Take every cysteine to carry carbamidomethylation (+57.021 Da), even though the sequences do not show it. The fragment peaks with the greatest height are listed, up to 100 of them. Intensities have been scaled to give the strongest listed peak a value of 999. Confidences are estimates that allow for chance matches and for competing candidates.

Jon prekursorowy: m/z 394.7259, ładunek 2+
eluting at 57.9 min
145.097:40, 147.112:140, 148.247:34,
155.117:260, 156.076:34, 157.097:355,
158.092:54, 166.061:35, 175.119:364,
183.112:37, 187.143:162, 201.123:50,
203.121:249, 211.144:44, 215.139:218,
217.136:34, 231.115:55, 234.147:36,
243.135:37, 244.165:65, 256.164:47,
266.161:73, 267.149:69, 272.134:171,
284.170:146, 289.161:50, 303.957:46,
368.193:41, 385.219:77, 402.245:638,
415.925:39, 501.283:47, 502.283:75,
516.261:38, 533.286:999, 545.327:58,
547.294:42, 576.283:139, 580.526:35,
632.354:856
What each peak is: 157.097 [b2], 158.092 [y1-NH3], 175.119 [y1], 203.121 [int. VM-CO], 231.115 [int. VM], 256.164 [b3], 267.149 [y4^2], 272.134 [y2-NH3], 289.161 [y2], 385.219 [y3-NH3], 402.245 [y3], 516.261 [y4-NH3], 533.286 [y4], 632.354 [y5]
Peptide matches:
- GVVMLNR (99%)
Calculated monoisotopic mass: 787.4374 Da; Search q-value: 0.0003; From protein: Tyrosine-protein phosphatase non-receptor type 1 (PTPN1, P18031); Neutral mass: 787.437 Da

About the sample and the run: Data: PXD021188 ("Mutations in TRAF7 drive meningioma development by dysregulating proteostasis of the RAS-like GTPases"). The sample derives from Homo sapiens. Conditions of this sample: material: primary meningeal cells; extract: tryptic digest, total proteome. The sample was digested using trypsin. Data were collected on Q Exactive HF.